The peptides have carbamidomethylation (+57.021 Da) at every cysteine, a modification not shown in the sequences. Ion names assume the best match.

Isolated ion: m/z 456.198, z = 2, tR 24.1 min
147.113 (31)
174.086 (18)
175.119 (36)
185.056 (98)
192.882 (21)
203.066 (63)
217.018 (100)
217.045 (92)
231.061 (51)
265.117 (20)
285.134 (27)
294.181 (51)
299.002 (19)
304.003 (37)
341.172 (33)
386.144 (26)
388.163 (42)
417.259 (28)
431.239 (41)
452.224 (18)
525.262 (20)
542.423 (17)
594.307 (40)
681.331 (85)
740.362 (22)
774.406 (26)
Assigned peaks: y_1+ (147.113); y_2+ (294.181); y_3+ (431.239); y_4+ (594.307); y_5+ (681.331); y_5++ (341.172); b_2+ (231.061); a_2+ (203.066); internal SYH (388.163)
Peptide call: DDSYHFK, near certain
Elemental formula: C41H54N10O14
Theoretical neutral mass: 910.3821 Da
Explained intensity: 41%
Cleavages seen: 5 of 6
Protein: Protein rogdi homolog (rogdi, Q7ZVT5)
Organism: Danio rerio
Order not shown by the fragments: none

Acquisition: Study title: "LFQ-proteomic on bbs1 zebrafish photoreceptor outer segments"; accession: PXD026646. Origin (species): Danio rerio. Sample conditions: material: photoreceptor outer segments (retina); genotype: bbs1 knockout; time: adult, 5 months; extract: sucrose gradient enriched outer segments. Digest: trypsin. For these measurements the instrument was Q Exactive HF and fragmentation was done by HCD.